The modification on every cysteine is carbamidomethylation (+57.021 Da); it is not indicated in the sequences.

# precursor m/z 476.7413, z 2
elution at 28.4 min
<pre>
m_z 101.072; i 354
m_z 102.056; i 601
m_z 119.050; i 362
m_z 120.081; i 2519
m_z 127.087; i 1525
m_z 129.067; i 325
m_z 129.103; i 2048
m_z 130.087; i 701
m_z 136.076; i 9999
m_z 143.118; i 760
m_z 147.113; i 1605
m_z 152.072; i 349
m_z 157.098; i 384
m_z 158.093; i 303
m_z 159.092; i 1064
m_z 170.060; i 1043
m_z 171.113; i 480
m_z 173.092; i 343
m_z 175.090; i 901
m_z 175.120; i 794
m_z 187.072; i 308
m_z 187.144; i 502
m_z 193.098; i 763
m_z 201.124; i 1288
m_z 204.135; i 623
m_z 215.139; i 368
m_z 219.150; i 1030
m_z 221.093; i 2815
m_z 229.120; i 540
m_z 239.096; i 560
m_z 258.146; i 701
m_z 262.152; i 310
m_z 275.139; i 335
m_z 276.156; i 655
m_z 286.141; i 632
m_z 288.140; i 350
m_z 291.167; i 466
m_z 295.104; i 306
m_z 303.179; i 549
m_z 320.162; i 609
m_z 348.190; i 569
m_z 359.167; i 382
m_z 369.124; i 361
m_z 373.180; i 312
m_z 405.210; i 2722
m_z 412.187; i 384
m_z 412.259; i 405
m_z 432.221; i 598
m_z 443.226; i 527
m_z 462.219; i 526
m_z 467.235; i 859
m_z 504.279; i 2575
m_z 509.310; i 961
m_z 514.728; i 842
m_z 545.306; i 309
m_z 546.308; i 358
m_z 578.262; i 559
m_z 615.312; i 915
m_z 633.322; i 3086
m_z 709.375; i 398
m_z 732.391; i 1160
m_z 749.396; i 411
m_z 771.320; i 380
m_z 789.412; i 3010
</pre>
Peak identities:
147.11 → y1 +K
204.14 → y2 +G
291.17 → y3 +S
348.19 → y4 +G
405.21 → y5 +G
504.28 → y6 +V
633.32 → y7 +E
732.39 → y8 +V
789.41 → y9 +G
221.09 → b2 +YG
320.16 → b3 +V
129.10 → y1-H2O
130.09 → y1-NH3
615.31 → y7-H2O
193.10 → a2
157.10 → GV internal
201.12 → VE-CO internal
229.12 → VE internal
286.14 → GVE internal
102.06 → immonium E
136.08 → immonium Y
Putative IDs:
1. YGVEVGGSGK (0.99)
Modified residues: none; Calculated monoisotopic mass: 951.4662 Da; Share of listed intensity explained: 59%; Cleavages seen: 9 of 9; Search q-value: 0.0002; Neutral mass: 951.468 Da; Order not shown by the fragments: none

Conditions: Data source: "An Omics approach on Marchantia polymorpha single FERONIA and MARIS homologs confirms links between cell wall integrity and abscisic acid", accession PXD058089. Species sampled: Marchantia polymorpha. Experimental condition: run type: fraction series; material: thallus with rhizoids; pooled conditions: Tak-1, Tak-2, Mpfer-1, Mpmri-1; extract: strong cation exchange fractionation; fraction: SCX fraction 5. The proteins had been digested by trypsin. Run on Q Exactive Plus, fragmented with HCD.